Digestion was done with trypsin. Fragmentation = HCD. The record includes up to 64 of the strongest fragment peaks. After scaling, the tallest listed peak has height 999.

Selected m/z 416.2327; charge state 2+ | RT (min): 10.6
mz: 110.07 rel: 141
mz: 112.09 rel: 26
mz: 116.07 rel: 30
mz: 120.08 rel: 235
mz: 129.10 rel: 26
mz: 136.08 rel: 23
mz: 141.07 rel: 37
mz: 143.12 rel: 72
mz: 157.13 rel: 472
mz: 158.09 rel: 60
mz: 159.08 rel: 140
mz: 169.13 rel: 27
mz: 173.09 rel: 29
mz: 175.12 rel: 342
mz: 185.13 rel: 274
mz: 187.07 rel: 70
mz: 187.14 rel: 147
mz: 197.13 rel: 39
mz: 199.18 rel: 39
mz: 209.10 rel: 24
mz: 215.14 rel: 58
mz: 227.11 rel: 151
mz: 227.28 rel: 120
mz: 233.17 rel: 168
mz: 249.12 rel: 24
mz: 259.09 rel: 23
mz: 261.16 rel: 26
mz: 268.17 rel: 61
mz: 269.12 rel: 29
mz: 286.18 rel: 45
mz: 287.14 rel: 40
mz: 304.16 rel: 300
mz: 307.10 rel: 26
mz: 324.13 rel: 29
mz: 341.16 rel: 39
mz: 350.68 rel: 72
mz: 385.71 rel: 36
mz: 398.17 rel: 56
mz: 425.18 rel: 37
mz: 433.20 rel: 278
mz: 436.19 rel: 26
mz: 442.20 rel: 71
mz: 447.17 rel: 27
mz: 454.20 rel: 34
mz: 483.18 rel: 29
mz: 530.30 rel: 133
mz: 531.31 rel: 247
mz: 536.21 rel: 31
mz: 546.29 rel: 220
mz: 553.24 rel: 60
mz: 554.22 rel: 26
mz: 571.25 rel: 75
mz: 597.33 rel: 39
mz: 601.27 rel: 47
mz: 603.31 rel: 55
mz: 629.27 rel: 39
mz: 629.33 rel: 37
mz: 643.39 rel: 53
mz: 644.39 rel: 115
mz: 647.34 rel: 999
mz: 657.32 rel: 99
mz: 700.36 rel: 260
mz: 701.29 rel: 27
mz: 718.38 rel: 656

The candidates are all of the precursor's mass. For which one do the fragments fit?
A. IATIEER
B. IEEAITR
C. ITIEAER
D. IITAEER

IATIEER, listed as A.

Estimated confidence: 0.99
Annotation: 175.12 y1, 304.16 y2, 433.20 y3, 546.29 y4, 647.34 y5, 718.38 y6, 185.13 b2, 286.18 b3, 158.09 y1-17, 287.14 y2-17, 629.33 y5-18, 700.36 y6-18, 350.68 y6-18^2, 268.17 b3-18, 157.13 a2, 173.09 int(AT), 187.14 int(TI-28), 197.13 int(TI-18), 215.14 int(TI), 259.09 int(EE), 112.09 immonium R-17